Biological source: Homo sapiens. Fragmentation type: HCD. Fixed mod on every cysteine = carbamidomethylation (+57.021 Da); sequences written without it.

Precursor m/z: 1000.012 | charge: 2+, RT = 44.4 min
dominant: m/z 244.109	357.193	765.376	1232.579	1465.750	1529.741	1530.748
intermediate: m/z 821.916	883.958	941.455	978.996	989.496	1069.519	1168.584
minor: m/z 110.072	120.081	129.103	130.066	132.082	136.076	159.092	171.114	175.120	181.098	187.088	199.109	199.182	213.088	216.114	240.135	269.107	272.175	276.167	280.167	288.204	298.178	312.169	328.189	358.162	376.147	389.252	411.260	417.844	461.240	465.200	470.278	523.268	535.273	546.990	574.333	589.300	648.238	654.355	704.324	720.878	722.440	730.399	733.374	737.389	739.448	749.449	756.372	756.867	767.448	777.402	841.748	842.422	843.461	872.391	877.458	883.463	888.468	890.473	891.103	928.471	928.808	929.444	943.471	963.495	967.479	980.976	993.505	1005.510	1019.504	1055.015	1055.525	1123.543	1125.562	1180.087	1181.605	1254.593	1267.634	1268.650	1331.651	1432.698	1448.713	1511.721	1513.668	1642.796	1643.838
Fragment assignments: {"136.076": "Y immonium", "159.092": "W immonium", "171.114": "int PT-CO", "175.120": "y1", "181.098": "int PT-H2O", "199.109": "int PT", "216.114": "a2", "244.109": "b2", "276.167": "y2", "280.167": "int PTV-H2O", "298.178": "int PTV", "357.193": "b3", "389.252": "y3", "411.260": "int LPTV", "461.240": "int PTVY", "470.278": "b4", "574.333": "y5", "589.300": "int PTVYQ", "733.374": "y13-CH4SO^2", "737.389": "y6", "739.448": "a7", "756.372": "y13-H2O^2", "756.867": "y13-NH3^2", "765.376": "y13^2", "767.448": "b7", "821.916": "y14^2", "877.458": "y8-CH4SO", "941.455": "y8", "1005.510": "y9-CH4SO", "1069.519": "y9", "1168.584": "y10-CH4SO", "1232.579": "y10", "1331.651": "y11", "1432.698": "y12", "1465.750": "y13-CH4SO", "1529.741": "y13", "1530.748": "y13 M+1"}
Best hit: GWILPTVYQGM(ox)YNAITR - very high, 99%
PTMs: oxidation on M11 | Elemental formula: C92H139N23O25S | Calculated mass: 1998.0033 Da | Share of listed intensity explained: 72% | Backbone bonds with an ion: 13 of 16 | From protein: Aldo-keto reductase family 7 member A3 (AKR7A3, O95154) | Residues: 161-177 | Observed mass: 1998.009 Da